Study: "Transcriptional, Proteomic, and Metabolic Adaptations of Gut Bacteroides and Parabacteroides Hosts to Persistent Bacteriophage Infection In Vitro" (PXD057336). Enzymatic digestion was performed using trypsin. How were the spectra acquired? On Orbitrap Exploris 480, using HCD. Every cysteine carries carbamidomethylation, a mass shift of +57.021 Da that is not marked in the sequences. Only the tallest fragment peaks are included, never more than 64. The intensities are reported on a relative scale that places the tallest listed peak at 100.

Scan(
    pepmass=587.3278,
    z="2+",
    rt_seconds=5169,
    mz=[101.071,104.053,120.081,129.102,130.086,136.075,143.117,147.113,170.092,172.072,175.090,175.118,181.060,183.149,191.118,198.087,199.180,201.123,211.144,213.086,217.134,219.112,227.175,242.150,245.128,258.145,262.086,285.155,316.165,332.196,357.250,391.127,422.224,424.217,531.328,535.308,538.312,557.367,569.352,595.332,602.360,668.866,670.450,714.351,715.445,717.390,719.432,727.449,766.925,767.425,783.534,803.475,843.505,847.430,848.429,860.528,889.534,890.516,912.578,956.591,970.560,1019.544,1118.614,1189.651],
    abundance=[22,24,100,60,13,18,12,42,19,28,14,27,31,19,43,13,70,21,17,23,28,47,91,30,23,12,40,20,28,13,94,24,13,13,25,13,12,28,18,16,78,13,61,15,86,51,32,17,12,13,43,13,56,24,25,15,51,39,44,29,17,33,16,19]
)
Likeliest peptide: NM[Oxidation]EIISIPLK [99%]
Modified residues: oxidation on M2; Monoisotopic mass: 1172.6475 Da; Mass error: -5.5 ppm; Matched intensity: 24%; Bonds covered: 6 of 9; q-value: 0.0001
Peak annotations:
y1 147.11
y3 357.25
y5 557.37
y6 670.45
y7 783.53
y8 912.58
b2 262.09
b3 391.13
y1-H2O 129.10
y1-NH3 130.09
b2-CH4SO 198.09
Imm-M 104.05
Looks chimeric with: AFLQLAASVVR (2+, m/z 587.85): y1 175.12, b2 219.11, b3 332.20, y5 531.33, y6 602.36, y7 715.45, y8 843.51, y9 956.59